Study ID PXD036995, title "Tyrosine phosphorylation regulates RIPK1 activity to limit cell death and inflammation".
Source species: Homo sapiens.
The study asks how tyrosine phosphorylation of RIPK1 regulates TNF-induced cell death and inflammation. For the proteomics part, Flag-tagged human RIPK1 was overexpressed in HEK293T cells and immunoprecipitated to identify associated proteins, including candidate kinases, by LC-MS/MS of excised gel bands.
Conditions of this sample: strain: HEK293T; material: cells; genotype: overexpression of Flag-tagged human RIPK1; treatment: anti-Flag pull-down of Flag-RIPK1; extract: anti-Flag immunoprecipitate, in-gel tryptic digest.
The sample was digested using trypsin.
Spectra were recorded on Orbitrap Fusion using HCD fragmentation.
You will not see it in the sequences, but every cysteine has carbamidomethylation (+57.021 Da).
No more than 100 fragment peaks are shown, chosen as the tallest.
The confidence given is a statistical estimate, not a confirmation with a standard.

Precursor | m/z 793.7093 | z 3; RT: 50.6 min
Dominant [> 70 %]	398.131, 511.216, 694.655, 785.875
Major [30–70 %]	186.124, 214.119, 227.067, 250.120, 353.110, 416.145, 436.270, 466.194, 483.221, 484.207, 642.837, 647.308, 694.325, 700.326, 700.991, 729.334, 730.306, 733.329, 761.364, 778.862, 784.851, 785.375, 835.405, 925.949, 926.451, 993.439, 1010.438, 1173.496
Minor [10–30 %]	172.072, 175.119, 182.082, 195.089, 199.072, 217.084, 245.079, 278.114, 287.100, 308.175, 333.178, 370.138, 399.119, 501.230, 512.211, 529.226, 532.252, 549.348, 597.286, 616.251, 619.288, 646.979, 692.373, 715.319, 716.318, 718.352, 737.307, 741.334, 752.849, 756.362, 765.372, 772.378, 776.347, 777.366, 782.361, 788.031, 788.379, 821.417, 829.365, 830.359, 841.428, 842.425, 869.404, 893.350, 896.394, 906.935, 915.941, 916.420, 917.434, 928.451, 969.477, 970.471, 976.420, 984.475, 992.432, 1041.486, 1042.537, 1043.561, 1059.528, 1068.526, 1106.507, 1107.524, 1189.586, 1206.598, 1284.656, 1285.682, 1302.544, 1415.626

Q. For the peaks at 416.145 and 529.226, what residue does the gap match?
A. Taking the difference yields 113.081, in agreement with leucine or isoleucine (L/I), residue mass 113.084.

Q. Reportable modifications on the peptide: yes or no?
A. No, none to report.

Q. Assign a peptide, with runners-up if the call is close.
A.
* EDGNILGHKLEYNYNSHNVY: 99%

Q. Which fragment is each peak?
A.
182.082 y1
532.252 y4
619.288 y5
733.329 y6
896.394 y7
1010.438 y8
1173.496 y9
1302.544 y10
1415.626 y11
869.404 y14^2
925.949 y15^2
245.079 b2
416.145 b4
529.226 b5
1206.598 b11
715.319 y6-H2O
992.432 y8-H2O
917.434 y15-NH3^2
227.067 b2-H2O
398.131 b4-H2O
399.119 b4-NH3
511.216 b5-H2O
1189.586 b11-NH3
1041.486 b18-NH3^2
217.084 a2
501.230 a5
788.031 parent-NH3^3
287.100 internal DGN
308.175 internal LGH
436.270 internal LGHK
926.451 y15^2+i

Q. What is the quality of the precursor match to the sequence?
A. With a calculated m/z of 793.7049, the error comes to +5.6 ppm.